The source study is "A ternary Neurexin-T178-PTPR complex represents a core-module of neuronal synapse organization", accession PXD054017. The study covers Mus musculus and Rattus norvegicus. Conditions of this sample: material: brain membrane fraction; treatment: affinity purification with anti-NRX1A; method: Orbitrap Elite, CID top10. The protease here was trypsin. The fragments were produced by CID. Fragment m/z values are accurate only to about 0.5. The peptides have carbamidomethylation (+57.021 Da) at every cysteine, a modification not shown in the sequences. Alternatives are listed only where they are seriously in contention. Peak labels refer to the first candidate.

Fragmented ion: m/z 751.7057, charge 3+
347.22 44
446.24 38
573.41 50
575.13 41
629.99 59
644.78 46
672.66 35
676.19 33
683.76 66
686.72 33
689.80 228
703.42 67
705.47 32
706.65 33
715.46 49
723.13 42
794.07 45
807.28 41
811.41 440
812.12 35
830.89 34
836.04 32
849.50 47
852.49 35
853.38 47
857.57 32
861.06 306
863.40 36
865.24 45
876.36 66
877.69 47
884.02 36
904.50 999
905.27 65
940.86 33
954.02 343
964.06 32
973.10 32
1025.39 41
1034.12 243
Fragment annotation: 573.41 -> y10++; 629.99 -> y11++; 811.41 -> y14++; 861.06 -> y15++; 904.50 -> y16++; 954.02 -> y17++; 1034.12 -> y18++; 689.80 -> y18+++; 347.22 -> b3; 446.24 -> b4
Plausible peptides:
1. GECVSVESFISGEDIKEIVR, 0.90
Mods: only the fixed ones
Formula: C96H157N25O35S
Calculated monoisotopic mass: 2252.0995 Da
Protein match: Signal-induced proliferation-associated 1-like protein 1 (Sipa1l1, Q8C0T5)
Position in protein: 921-940
Order not shown by the fragments: G1-E2, E7-F9, S11-R20